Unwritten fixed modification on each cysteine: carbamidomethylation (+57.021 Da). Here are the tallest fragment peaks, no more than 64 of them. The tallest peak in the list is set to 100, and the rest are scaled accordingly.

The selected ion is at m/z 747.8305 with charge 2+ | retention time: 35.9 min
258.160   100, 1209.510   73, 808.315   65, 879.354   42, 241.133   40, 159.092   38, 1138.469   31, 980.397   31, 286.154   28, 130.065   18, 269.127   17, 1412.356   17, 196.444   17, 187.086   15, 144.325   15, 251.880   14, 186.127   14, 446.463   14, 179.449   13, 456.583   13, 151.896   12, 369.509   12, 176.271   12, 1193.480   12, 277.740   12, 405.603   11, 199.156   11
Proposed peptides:
1. WVAGTTAGGCMNNR [90%]
Modified residues: only the fixed ones; Molecular formula: C60H95N21O20S2; Calculated mass: 1493.6504 Da; Bonds covered: 5 of 13; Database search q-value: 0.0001; Precursor neutral mass: 1493.646 Da
Assigned peaks:
258.160   100 (a2), 1209.510   73 (y12), 808.315   65 (y7), 879.354   42 (y8), 241.133   40 (unknown), 159.092   38 (imm. W), 1138.469   31 (y11), 980.397   31 (y9), 286.154   28 (b2), 130.065   18 (unknown), 269.127   17 (unknown), 1412.356   17 (unknown), 196.444   17 (unknown), 187.086   15 (unknown), 144.325   15 (unknown), 251.880   14 (unknown), 186.127   14 (unknown), 446.463   14 (unknown), 179.449   13 (unknown), 456.583   13 (unknown), 151.896   12 (unknown), 369.509   12 (unknown), 176.271   12 (unknown), 1193.480   12 (unknown), 277.740   12 (unknown), 405.603   11 (unknown), 199.156   11 (unknown)

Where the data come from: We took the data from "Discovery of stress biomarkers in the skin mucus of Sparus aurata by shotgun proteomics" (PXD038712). Organism: Sparus aurata. Sample details: material: skin mucus; treatment: hypoxia. Protease for the digest: trypsin. MS instrument: Q Exactive.